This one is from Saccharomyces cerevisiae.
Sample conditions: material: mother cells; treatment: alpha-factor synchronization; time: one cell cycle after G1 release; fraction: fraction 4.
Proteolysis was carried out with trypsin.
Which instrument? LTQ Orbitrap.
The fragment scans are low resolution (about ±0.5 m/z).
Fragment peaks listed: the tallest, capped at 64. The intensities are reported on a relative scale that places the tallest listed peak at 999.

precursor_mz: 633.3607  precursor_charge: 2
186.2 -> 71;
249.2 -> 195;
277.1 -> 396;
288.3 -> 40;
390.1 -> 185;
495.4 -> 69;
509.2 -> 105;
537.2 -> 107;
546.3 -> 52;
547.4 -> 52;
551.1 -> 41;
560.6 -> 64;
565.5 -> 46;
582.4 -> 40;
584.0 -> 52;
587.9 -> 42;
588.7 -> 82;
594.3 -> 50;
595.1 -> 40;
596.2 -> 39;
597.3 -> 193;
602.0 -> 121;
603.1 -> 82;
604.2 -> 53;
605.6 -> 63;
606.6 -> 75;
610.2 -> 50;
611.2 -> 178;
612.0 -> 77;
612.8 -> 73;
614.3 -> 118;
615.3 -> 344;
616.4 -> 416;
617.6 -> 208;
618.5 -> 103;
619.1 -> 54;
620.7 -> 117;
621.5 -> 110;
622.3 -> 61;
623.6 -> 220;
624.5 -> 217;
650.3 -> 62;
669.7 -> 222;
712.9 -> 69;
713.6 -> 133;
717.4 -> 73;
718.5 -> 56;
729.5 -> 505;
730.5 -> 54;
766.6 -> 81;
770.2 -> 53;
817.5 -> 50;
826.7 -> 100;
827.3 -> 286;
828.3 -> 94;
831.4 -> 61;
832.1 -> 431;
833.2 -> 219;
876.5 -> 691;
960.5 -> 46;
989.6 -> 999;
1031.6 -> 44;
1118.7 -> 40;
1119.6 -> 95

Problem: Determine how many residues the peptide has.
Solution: Residue count: 10.

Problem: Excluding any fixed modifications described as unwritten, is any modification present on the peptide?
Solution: No, there is none to report.

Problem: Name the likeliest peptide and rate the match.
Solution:
1. FELFINELLK - very strong

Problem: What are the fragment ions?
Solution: 989.6 = y8, 876.5 = y7, 729.5 = y6, 616.4 = y5, 277.1 = b2, 249.2 = a2, 390.1 = b3, 537.2 = b4, 509.2 = a4, 1119.6 = b9, 495.4 = y8^2+, 650.3 = b5, 730.5 = y6 isotope, 1118.7 = y9

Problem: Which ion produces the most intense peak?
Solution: m/z 989.6 is assigned as y8, that is, the last 8 residues (LFINELLK), charge 1+.

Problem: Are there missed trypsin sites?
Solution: It has none.